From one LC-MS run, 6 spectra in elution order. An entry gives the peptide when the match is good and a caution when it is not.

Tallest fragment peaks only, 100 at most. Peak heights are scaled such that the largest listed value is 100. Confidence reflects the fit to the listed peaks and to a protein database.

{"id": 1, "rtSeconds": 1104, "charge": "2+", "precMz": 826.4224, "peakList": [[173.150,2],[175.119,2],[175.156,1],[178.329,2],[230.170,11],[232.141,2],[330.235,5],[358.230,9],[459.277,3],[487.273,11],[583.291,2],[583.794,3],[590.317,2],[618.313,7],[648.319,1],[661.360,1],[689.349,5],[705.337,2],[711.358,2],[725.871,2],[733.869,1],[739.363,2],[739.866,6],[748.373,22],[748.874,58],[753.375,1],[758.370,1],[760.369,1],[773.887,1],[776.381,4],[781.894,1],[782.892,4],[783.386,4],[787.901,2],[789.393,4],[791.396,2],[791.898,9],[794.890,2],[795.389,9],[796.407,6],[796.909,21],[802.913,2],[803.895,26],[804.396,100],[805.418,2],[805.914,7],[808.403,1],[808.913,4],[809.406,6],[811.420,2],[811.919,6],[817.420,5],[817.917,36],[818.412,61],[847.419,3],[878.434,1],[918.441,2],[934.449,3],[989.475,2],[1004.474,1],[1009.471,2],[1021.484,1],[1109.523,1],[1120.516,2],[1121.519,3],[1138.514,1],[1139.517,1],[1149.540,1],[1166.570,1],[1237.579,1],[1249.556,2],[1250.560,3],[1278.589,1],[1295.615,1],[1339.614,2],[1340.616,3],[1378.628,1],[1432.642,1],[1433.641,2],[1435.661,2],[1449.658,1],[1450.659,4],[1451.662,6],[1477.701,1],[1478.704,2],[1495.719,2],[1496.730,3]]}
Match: [+229.1629]-QEMASASSSQR[+28.0313]GR (0.70)
Assigned peaks:
m/z 818.412: p-NH3^2+ iso1
m/z 817.917: p-NH3^2+
m/z 487.273: b(2)
m/z 230.170: whole tag
m/z 358.230: b(1)
m/z 618.313: b(3)
m/z 817.420: p-H2O^2+
m/z 330.235: a(1)
m/z 689.349: b(4)
m/z 776.381: b(5)
m/z 583.794: y(11)^2+ iso1
m/z 934.449: b(7)
m/z 459.277: a(2)
m/z 847.419: b(6)
m/z 583.291: y(11)^2+
m/z 175.119: y(1)
m/z 739.363: b(12)^2+
m/z 232.141: y(2)
m/z 590.317: a(3)
m/z 758.370: b(5)-H2O
m/z 1021.484: b(8)

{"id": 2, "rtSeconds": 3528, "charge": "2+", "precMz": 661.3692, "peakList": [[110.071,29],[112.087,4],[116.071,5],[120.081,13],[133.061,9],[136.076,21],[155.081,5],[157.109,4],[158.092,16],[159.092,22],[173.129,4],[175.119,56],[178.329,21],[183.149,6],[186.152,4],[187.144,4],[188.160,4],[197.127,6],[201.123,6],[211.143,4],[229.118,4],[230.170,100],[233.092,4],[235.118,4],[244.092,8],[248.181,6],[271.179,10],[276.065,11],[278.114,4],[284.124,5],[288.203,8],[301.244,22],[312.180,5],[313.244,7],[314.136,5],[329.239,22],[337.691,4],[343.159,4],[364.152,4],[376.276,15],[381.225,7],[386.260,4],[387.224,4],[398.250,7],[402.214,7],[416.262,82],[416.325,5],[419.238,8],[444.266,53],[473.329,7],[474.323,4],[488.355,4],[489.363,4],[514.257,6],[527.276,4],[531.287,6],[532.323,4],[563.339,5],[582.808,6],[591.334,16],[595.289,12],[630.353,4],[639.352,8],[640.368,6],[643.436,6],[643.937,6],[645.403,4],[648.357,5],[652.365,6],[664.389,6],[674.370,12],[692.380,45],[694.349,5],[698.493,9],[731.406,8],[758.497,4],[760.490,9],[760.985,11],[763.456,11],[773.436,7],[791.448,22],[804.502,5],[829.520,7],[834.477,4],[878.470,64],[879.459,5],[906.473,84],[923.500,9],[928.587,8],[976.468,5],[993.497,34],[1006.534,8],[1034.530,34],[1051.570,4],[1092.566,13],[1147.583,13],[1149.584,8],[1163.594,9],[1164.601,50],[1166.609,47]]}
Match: [+229.1629]-VN[+0.9840]FTVDQIR (0.99)
Modified residues: a TMT 6/10/11-plex tag on the N-terminus and deamidation on N2
Calculated monoisotopic mass: 1320.7241 Da
Precursor error: -0.2 ppm
Order not fixed by the main ion series: none
Assigned peaks:
m/z 230.170: whole tag
m/z 906.473: b(6)
m/z 416.262: y(3)
m/z 878.470: y(7)
m/z 175.119: y(1)
m/z 444.266: b(2)
m/z 692.380: b(4)
m/z 1034.530: b(7)
m/z 993.497: y(8)
m/z 301.244: a(1)
m/z 791.448: b(5)
m/z 329.239: b(1)
m/z 158.092: y(1)-NH3
m/z 591.334: b(3)
m/z 120.081: immonium F
m/z 674.370: b(4)-H2O
m/z 763.456: a(5)
m/z 271.179: y(2)-NH3
m/z 1006.534: a(7)
m/z 244.092: DQ internal
m/z 731.406: y(6)
m/z 288.203: y(2)
m/z 398.250: y(3)-H2O
m/z 773.436: b(5)-H2O
m/z 514.257: y(4)-NH3
m/z 201.123: TV internal
m/z 531.287: y(4)
m/z 652.365: p-H2O^2+
m/z 664.389: a(4)
m/z 976.468: y(8)-NH3
m/z 563.339: a(3)
m/z 157.109: y(1)-H2O
m/z 112.087: immonium R-NH3
m/z 364.152: N[+0.9840]FT internal
m/z 173.129: TV-CO internal
m/z 630.353: y(5)
m/z 343.159: VDQ internal

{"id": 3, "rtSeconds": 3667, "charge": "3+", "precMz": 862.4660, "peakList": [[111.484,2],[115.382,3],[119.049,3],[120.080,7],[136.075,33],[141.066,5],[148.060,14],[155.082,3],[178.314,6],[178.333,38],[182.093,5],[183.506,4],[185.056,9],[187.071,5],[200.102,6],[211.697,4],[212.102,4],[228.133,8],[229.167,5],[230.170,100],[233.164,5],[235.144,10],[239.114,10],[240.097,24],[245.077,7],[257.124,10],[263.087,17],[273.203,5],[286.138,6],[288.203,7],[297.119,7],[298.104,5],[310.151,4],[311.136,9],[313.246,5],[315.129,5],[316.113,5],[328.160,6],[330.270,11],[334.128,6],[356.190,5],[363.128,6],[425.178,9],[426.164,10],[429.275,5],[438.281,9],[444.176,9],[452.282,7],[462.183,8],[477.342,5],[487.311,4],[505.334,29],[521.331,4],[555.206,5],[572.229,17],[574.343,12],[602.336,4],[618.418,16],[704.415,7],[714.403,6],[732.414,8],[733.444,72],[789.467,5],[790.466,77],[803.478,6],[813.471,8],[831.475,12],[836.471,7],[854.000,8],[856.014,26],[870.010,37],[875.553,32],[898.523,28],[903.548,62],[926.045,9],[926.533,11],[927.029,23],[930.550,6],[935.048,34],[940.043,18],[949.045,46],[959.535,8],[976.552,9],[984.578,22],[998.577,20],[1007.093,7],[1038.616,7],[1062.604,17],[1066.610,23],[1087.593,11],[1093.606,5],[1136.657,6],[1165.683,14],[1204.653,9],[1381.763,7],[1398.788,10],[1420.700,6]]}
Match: K[+229.1629]FLDGIYVSEK[+229.1629]GTVQQADE (0.99)
Modified residues: a TMT 6/10/11-plex tag on K1 and a TMT 6/10/11-plex tag on K11
Calculated monoisotopic mass: 2584.3790 Da
Precursor error: -1.1 ppm
Order not fixed by the main ion series: K1-F2, S9-E10
Assigned peaks:
m/z 230.170: whole tag
m/z 790.466: b(5)
m/z 733.444: b(4)
m/z 903.548: b(6)
m/z 949.045: b(13)^2+
m/z 870.010: b(11)^2+
m/z 136.075: immonium Y
m/z 875.553: a(6)
m/z 505.334: b(2)
m/z 898.523: b(12)^2+
m/z 1066.610: b(7)
m/z 998.577: b(14)^2+
m/z 940.043: b(13)-H2O^2+
m/z 263.087: y(2)
m/z 572.229: y(5)-H2O
m/z 1062.604: b(15)^2+
m/z 618.418: b(3)
m/z 1165.683: b(8)
m/z 148.060: y(1)
m/z 574.343: b(8)-H2O^2+
m/z 330.270: a(1)
m/z 257.124: QQ internal
m/z 444.176: y(4)-H2O
m/z 462.183: y(4)
m/z 228.133: VQ internal
m/z 452.282: b(6)^2+
m/z 245.077: y(2)-H2O
m/z 1038.616: a(7)
m/z 120.080: immonium F
m/z 1381.763: b(10)
m/z 1420.700: y(11)
m/z 334.128: y(3)
m/z 286.138: LDG internal
m/z 200.102: QA internal
m/z 328.160: QQA internal
m/z 187.071: AD internal
m/z 316.113: y(3)-H2O
m/z 356.190: VQQ internal
m/z 477.342: a(2)
m/z 315.129: QAD internal
m/z 487.311: EK[+229.1629] internal

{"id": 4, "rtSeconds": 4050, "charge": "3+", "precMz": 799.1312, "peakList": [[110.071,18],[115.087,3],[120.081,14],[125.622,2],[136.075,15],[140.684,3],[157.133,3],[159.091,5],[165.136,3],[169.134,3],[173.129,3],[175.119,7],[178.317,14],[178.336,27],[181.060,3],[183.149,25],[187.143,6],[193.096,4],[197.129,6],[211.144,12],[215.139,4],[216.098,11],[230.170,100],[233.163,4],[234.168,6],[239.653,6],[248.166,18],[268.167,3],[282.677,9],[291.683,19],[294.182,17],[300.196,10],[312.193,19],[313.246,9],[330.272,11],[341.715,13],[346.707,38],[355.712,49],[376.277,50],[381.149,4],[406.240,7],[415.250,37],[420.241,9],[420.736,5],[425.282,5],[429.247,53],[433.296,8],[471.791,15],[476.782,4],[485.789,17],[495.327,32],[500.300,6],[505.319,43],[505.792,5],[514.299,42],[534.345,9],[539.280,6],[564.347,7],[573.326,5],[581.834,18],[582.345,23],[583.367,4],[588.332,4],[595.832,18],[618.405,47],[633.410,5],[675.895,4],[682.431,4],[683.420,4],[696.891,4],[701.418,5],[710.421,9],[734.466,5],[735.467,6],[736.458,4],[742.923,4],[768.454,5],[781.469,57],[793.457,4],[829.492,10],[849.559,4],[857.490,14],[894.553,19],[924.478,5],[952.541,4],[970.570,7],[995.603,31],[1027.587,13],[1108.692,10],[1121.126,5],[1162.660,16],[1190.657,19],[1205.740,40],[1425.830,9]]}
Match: [+229.1629]-KHSQFIGYPITLYLEK[+229.1629] (0.45); else K[+229.1629]HSQFIGYPITLYLEK[+229.1629] (0.25); else K[+229.1629]HSQFLGYPITLYLEK[+229.1629] (0.25)
Assigned peaks under the best match:
m/z 230.170: whole tag
m/z 781.469: y(4)
m/z 429.247: b(5)^2+
m/z 376.277: y(1)
m/z 355.712: b(4)^2+
m/z 618.405: y(3)
m/z 505.319: y(2)
m/z 514.299: b(7)^2+
m/z 1205.740: y(8)
m/z 346.707: b(4)-H2O^2+
m/z 495.327: b(2)
m/z 995.603: y(6)
m/z 183.149: PI-CO internal
m/z 312.193: PIT internal
m/z 1190.657: b(8)
m/z 894.553: y(5)
m/z 291.683: b(3)^2+
m/z 595.832: b(8)^2+
m/z 248.166: b(2)^2+
m/z 110.071: immonium H
m/z 294.182: PIT-H2O internal
m/z 485.789: b(6)^2+
m/z 1162.660: a(8)
m/z 136.075: immonium Y
m/z 857.490: b(5)
m/z 120.081: immonium F
m/z 1027.587: b(7)
m/z 211.144: PI internal
m/z 216.098: SQ internal
m/z 330.272: a(1)
m/z 829.492: a(5)
m/z 1108.692: y(7)
m/z 710.421: b(4)
m/z 282.677: b(3)-H2O^2+
m/z 420.241: b(5)-H2O^2+
m/z 1425.830: y(10)
m/z 564.347: b(3)-H2O
m/z 970.570: b(6)
m/z 187.143: IT-CO internal
m/z 197.129: IT-H2O internal
m/z 239.653: b(2)-NH3^2+
m/z 420.736: b(5)-NH3^2+
m/z 505.792: b(7)-NH3^2+
m/z 793.457: p-NH3^3+
m/z 215.139: IT internal
m/z 476.782: b(6)-H2O^2+
m/z 675.895: y(9)-H2O^2+

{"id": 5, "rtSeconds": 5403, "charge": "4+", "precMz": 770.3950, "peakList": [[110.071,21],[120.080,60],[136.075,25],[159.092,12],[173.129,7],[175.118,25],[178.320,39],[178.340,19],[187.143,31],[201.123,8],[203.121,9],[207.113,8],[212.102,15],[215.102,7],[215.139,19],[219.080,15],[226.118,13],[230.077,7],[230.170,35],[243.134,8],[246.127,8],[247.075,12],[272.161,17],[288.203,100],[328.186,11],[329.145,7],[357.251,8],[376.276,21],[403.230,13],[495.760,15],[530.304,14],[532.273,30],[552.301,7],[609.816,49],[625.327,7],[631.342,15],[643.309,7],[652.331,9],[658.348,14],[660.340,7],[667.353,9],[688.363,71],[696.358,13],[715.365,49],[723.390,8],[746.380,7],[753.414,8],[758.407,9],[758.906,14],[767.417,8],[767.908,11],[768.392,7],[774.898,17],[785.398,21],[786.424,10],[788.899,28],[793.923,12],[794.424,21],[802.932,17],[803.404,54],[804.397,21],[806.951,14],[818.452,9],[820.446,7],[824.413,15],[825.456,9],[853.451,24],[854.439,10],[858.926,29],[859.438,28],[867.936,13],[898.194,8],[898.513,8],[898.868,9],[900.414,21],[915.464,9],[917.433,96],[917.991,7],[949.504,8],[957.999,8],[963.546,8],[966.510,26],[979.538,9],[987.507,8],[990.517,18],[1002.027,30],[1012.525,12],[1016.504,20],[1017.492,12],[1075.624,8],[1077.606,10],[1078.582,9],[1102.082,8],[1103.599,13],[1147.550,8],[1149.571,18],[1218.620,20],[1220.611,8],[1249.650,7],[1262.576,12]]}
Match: TLGLYGK[+229.1629]DQQEAALVDMVNDGVEDLR (0.99)
Modified residues: a TMT 6/10/11-plex tag on K7
Calculated monoisotopic mass: 3077.5542 Da
Precursor error: -1.1 ppm
Order not fixed by the main ion series: T1-L2, L4-D8, Q9-A12, L14-V15, N19-D20
Assigned peaks:
m/z 288.203: y(2)
m/z 917.433: y(8)
m/z 688.363: y(6)
m/z 230.170: whole tag
m/z 187.143: a(2)
m/z 532.273: y(4)
m/z 966.510: b(16)^2+
m/z 136.075: immonium Y
m/z 175.118: y(1)
m/z 794.424: b(13)-NH3^2+
m/z 900.414: y(8)-NH3
m/z 1016.504: y(9)
m/z 215.139: b(2)
m/z 272.161: b(3)
m/z 802.932: b(13)^2+
m/z 631.342: y(5)
m/z 530.304: b(5)-H2O
m/z 758.906: b(12)-NH3^2+
m/z 403.230: y(3)
m/z 793.923: b(13)-H2O^2+
m/z 1262.576: y(11)
m/z 328.186: LVD internal
m/z 1077.606: b(8)
m/z 758.407: b(12)-H2O^2+
m/z 767.417: b(12)^2+
m/z 957.999: b(16)-NH3^2+
m/z 1147.550: y(10)
m/z 329.145: QEA internal

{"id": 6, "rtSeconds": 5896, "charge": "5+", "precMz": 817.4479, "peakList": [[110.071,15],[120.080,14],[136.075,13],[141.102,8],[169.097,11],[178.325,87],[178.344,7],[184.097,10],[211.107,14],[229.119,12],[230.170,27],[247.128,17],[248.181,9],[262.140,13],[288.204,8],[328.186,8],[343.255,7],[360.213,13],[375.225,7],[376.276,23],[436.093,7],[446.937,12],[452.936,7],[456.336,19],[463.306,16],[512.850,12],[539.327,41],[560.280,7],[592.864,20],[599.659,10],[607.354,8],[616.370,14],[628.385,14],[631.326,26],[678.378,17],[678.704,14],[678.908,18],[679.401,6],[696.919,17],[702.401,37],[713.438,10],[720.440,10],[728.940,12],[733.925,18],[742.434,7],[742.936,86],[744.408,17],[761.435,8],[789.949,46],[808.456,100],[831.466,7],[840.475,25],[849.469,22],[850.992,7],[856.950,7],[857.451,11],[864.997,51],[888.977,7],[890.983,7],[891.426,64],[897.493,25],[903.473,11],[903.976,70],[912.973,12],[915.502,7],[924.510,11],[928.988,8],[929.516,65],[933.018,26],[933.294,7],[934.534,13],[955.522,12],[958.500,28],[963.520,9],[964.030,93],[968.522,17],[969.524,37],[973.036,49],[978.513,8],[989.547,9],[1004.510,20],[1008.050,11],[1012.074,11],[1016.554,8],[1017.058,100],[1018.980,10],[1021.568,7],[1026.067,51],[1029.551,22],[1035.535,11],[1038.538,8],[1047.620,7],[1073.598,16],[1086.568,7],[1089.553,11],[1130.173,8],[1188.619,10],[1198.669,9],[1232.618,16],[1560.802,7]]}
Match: LIC[+57.0215]C[+57.0215]DILDVLDK[+229.1629]HLIPAANTGESK[+229.1629]VFYYK[+229.1629] (0.99)
Modified residues: carbamidomethylation on C3, carbamidomethylation on C4, a TMT 6/10/11-plex tag on K12, a TMT 6/10/11-plex tag on K24 and a TMT 6/10/11-plex tag on K29
Calculated monoisotopic mass: 4082.2193 Da
Precursor error: -4.0 ppm
Order not fixed by the main ion series: L1-K12, S23-V25
Assigned peaks:
m/z 1017.058: y(14)^2+
m/z 903.976: b(13)-H2O^2+
m/z 1026.067: b(15)^2+
m/z 789.949: y(9)^2+
m/z 702.401: y(3)
m/z 969.524: b(14)^2+
m/z 230.170: whole tag
m/z 933.018: y(12)^2+
m/z 840.475: y(10)^2+
m/z 897.493: y(11)^2+
m/z 376.276: y(1)
m/z 849.469: y(4)
m/z 968.522: y(13)^2+
m/z 678.378: y(14)^3+
m/z 696.919: y(7)^2+
m/z 1073.598: y(15)^2+
m/z 110.071: immonium H
m/z 120.080: immonium F
m/z 136.075: immonium Y
m/z 912.973: b(13)^2+
m/z 1008.050: y(14)-H2O^2+
m/z 924.510: y(12)-NH3^2+
m/z 1198.669: y(17)^2+
m/z 761.435: y(8)^2+
m/z 328.186: LDV internal
m/z 831.466: y(10)-H2O^2+
m/z 888.977: y(11)-NH3^2+
m/z 436.093: C[+57.0215]C[+57.0215]D internal

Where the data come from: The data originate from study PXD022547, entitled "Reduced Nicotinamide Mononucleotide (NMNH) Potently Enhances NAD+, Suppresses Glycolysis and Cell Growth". Species sampled: Homo sapiens. The sample: material: cultured cells. The digest was prepared with trypsin. Fragmentation was carried out by HCD, with Orbitrap Fusion Lumos as the instrument.